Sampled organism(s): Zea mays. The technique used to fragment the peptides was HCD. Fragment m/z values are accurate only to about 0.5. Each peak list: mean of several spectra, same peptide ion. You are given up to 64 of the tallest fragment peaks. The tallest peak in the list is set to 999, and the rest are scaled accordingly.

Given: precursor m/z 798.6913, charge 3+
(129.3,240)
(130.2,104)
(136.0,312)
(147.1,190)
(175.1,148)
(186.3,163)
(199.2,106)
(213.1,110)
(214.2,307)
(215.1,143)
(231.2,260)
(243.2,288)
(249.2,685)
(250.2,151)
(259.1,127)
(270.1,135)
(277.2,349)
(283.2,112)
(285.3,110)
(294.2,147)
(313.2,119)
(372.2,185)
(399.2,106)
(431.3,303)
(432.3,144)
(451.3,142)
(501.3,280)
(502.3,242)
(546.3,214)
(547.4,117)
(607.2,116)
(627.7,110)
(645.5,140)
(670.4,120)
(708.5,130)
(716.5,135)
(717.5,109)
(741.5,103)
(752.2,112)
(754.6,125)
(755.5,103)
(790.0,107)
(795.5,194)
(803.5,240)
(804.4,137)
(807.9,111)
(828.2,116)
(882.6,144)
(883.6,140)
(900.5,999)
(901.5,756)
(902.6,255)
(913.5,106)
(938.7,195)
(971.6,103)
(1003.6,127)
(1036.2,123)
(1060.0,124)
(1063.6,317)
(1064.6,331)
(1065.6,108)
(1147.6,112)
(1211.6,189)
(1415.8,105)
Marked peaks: 147.1: y1 +K, 294.2: y2 +F, 431.3: y3 +H, 546.3: y4 +D, 645.5: y5 +V, 716.5: y6 +A, 803.5: y7 +S, 900.5: y8 +P, 1063.6: y9 +Y, 607.2: y16+++, 938.7: y17++ +G, 1060.0: y19++ +LE, 277.2: b2 +EF, 670.4: y11-H2O++, 259.1: b2-H2O, 372.2: b3-H2O, 249.2: a2, 501.3: b4-H2O or y13+++, 136.0: imm. Y, 804.4: y7 isotope
Top hit: EFLEGTESSGFM[+15.9949]YPSAVDHFK, probability 0.99
Formula: C108H152N24O36S; Share of listed intensity explained: 43%; Order not fixed by the main ion series: E1-F2, L3-E4, T6-M12